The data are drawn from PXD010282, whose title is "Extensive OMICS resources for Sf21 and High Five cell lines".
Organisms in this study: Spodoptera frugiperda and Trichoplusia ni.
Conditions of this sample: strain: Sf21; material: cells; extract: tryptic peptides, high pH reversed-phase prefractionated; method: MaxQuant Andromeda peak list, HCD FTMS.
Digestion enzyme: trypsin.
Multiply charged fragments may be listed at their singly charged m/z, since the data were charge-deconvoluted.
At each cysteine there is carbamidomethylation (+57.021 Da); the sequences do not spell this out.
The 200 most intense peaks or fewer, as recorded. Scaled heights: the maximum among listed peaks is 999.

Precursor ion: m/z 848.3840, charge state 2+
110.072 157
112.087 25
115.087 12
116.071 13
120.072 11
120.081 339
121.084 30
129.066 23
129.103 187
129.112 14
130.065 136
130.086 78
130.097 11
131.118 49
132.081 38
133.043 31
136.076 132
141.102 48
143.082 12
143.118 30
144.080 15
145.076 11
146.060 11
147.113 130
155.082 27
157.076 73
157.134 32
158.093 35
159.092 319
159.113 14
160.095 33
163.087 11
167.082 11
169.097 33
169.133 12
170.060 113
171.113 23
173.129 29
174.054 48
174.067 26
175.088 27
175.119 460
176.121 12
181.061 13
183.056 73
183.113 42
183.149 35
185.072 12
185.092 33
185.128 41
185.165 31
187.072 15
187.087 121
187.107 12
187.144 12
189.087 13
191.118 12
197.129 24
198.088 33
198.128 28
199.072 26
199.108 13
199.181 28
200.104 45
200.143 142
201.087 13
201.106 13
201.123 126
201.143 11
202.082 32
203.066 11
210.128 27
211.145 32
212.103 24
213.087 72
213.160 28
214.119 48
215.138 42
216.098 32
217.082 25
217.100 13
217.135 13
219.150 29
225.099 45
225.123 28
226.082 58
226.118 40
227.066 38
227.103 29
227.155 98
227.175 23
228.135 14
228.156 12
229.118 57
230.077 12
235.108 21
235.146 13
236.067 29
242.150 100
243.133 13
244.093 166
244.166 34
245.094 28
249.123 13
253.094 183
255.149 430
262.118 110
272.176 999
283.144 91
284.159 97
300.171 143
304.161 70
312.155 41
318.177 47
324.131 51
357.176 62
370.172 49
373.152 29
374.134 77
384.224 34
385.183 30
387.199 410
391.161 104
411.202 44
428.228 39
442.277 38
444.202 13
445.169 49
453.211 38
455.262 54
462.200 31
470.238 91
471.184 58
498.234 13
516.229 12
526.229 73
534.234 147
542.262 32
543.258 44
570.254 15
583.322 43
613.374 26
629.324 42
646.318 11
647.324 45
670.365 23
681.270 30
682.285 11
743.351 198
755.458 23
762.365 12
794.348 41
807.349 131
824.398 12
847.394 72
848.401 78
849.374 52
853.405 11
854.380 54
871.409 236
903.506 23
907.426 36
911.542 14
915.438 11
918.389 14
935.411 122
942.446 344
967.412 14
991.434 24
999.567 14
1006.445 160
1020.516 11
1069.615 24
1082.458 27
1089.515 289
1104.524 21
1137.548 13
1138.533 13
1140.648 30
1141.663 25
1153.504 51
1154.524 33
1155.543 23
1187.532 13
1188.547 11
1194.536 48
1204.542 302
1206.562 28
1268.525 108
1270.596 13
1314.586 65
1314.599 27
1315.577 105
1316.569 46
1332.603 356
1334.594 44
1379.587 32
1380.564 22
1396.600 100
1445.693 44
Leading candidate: WIQDFAQCIM(+15.99)PDR 99%
Elemental formula: C74H110N20O22S2
Monoisotopic mass: 1694.7545 Da
Matched intensity: 48%
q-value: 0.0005
Labelled peaks: 272.18 = a(2) | 175.12 = y(1) | 387.20 = y(3) | 1332.60 = y(11)-64 | 942.45 = y(8)-64 | 120.08 = immonium F | 159.09 = immonium W | 1204.54 = y(10)-64 | 1089.52 = y(9)-64 | 871.41 = b(7)-18 | 743.35 = b(6)-18 | 1006.45 = y(8) | 534.23 = y(4) | 300.17 = b(2) | 807.35 = y(6) | 935.41 = y(7) | 1268.53 = y(10) | 391.16 = int. QDF | 1396.60 = y(11) | 470.24 = y(4)-64 | 526.23 = b(4)-17 | 357.18 = int. IQD | 1153.50 = y(9) | 370.17 = y(3)-17 | 647.32 = y(5) | 543.26 = b(4) | 411.20 = b(3)-17 | 1445.69 = y(12)-64 | 583.32 = y(5)-64 | 428.23 = b(3) | 158.09 = y(1)-17 | 160.10 = immonium W isotope | 1379.59 = y(11)-17 | 462.20 = int. QDFA | 133.04 = immonium C(cam) | 121.08 = immonium F isotope | 112.09 = immonium R-17 | 129.11 = immonium R | 918.39 = y(7)-17 | 176.12 = y(1) isotope | 516.23 = y(4)-18